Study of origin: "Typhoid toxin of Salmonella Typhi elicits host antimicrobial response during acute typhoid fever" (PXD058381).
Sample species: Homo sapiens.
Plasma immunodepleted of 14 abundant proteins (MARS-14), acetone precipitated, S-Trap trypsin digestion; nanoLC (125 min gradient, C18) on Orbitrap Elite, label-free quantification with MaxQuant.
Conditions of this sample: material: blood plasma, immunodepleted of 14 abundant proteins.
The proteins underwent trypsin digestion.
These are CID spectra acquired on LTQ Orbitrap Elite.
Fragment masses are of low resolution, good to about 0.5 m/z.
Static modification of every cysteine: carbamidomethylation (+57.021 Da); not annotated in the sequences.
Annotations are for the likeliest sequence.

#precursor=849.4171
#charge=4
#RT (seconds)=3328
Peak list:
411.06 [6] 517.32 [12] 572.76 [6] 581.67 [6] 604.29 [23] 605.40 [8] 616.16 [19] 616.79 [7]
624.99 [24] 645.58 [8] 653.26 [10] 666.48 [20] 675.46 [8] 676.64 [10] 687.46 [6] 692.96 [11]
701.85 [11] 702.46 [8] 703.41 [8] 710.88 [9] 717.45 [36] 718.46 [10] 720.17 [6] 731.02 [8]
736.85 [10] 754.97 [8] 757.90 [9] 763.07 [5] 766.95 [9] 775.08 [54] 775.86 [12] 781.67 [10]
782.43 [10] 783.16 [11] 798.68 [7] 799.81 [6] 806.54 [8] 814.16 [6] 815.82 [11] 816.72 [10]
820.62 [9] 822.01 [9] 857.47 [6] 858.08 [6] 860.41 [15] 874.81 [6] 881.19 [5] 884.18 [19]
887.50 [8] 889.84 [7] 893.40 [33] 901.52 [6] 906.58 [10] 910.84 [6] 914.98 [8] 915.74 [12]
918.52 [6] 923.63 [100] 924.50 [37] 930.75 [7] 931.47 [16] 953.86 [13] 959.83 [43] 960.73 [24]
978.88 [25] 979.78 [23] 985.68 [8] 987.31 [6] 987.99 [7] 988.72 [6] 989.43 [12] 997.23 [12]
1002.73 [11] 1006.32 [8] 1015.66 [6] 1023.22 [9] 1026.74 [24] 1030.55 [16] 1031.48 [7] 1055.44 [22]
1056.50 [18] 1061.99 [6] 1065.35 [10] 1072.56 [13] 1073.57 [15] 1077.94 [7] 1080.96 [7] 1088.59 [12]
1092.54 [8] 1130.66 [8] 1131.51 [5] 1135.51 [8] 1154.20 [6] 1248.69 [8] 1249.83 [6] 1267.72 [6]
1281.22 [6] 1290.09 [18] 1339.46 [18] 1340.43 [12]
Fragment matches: {"517.32": "y6", "604.29": "y7", "605.40": "y7 iso1", "624.99": "b10(2+)", "675.46": "b11(2+)", "710.88": "b12(2+)", "717.45": "y8", "718.46": "y8 iso1", "775.08": "b13(2+)", "893.40": "b24(3+)", "923.63": "y19(2+)", "959.83": "b26(3+)", "989.43": "b8-17", "1023.22": "y21(2+)", "1030.55": "y11-17", "1031.48": "y11-17 iso1", "1073.57": "y22(2+)", "1135.51": "b9", "1248.69": "b10", "1249.83": "b10 iso1", "1290.09": "b23(2+)", "1339.46": "b24(2+)"}
Assignment: IAYKNWETEITAQPDGGKTENCAVLSGAANGK at M+1
Match confidence: 0.85
PTMs: only the fixed ones | Formula: C145H229N41O51S | Measured neutral mass: 3393.639 Da (M+1 peak)